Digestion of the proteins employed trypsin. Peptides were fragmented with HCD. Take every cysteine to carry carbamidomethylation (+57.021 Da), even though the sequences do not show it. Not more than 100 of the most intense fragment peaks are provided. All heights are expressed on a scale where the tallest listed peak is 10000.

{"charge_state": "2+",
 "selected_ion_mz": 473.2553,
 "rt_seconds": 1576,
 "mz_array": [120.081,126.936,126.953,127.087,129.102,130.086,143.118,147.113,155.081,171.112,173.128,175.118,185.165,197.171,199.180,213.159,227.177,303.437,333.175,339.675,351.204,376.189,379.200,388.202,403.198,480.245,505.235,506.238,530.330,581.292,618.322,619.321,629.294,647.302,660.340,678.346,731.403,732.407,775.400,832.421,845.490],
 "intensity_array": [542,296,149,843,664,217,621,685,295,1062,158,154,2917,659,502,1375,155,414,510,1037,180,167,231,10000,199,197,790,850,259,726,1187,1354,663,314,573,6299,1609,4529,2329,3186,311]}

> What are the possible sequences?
{"LGPPTFGEK": 0.99}

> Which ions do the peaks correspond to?
147.113 = y1 | 333.175 = y3 | 480.245 = y4 | 581.292 = y5 | 678.346 = y6 | 339.675 = y6^2 | 775.400 = y7 | 388.202 = y7^2 | 832.421 = y8 | 171.112 = b2 | 129.102 = y1-H2O | 130.086 = y1-NH3 | 660.340 = y6-H2O | 379.200 = y7-H2O^2 | 143.118 = a2 | 127.087 = int. GP-CO | 155.081 = int. GP | 403.198 = int. PTFG | 629.294 = int. PPTFGE | 120.081 = immonium F

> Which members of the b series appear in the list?
b2.